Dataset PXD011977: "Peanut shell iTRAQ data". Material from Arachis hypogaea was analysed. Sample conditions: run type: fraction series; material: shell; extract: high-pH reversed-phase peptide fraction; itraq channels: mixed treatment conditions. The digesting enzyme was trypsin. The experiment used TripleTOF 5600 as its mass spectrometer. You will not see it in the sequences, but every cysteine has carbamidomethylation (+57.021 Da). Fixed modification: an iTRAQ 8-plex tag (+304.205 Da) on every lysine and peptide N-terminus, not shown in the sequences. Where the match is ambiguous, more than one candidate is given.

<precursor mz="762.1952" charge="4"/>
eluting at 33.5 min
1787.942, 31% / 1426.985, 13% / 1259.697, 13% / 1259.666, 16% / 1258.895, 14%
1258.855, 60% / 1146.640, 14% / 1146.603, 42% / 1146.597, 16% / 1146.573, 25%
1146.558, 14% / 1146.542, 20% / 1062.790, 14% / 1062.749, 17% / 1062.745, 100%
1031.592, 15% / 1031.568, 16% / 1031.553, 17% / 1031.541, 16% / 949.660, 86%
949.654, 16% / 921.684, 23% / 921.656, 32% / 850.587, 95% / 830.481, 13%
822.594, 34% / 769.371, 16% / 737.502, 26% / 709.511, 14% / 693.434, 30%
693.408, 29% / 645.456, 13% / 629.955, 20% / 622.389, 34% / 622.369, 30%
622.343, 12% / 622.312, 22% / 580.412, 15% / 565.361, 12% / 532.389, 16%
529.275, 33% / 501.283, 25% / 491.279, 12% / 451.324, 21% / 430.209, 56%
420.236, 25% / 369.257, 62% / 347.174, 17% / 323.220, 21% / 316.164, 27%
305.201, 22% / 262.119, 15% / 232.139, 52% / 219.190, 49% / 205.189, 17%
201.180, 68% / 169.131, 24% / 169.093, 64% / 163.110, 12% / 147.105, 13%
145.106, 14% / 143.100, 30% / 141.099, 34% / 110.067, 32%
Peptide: KLVLPVPAFNVIN[Deamidated]GGSHAGNK (almost certain)
Molecular formula: C118[13C]21H229N36[15N]3O36
Precursor error: -12.7 ppm
Bond coverage: 15 of 20
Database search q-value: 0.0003
Assignments:
451.324  y1
565.361  y2
622.389  y3
693.408  y4
830.481  y5
1031.553  y8
1146.573  y9
1259.666  y10
1787.942  y15
737.502  b1
369.257  b1(2+)
850.587  b2
949.660  b3
1062.749  b4
580.412  b5(2+)
1258.855  b6
1426.985  b8
1146.640  y20-NH3(2+)
709.511  a1
822.594  a2
921.684  a3
316.164  int PAF
430.209  int PAFN
529.275  int PAFNV